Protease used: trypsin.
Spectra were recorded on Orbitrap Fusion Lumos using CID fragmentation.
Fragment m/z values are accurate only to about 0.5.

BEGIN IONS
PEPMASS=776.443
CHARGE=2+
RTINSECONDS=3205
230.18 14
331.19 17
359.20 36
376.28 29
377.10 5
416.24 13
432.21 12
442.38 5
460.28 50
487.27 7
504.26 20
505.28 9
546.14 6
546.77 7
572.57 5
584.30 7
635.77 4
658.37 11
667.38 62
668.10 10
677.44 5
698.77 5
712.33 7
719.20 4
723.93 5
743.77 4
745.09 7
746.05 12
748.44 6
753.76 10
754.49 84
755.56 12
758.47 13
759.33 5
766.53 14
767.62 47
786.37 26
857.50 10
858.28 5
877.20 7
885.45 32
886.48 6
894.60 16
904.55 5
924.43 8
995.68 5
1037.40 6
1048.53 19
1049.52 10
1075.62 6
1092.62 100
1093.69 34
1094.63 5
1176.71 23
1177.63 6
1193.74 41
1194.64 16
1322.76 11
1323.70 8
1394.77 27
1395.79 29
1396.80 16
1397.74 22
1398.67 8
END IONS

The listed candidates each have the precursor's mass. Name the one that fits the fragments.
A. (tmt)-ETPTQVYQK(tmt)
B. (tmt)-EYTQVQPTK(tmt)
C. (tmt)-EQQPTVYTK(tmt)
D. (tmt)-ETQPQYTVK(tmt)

It's A: (tmt)-ETPTQVYQK(tmt).

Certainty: near certain
Peak assignments:
  376.28 y1 +K(tmt)
  504.26 y2 +Q
  667.38 y3 +Y
  766.53 y4 +V
  894.60 y5 +Q
  995.68 y6 +T
  1092.62 y7 +P
  546.77 y7^2
  1193.74 y8 +T
  359.20 b1 +(tmt)-E
  460.28 b2 +T
  658.37 b4 +PT
  786.37 b5 +Q
  885.45 b6 +V
  1048.53 b7 +Y
  487.27 y2-NH3
  748.44 y4-H2O
  1075.62 y7-NH3
  442.38 b2-H2O
  331.19 a1
  432.21 a2
  857.50 a6
  1176.71 b8 or y8-NH3
  767.62 precursor-H2O^2
  377.10 y1 13C
  505.28 y2 13C
  886.48 b6 13C
  1049.52 b7 13C
  1093.69 y7 13C
  1194.64 y8 13C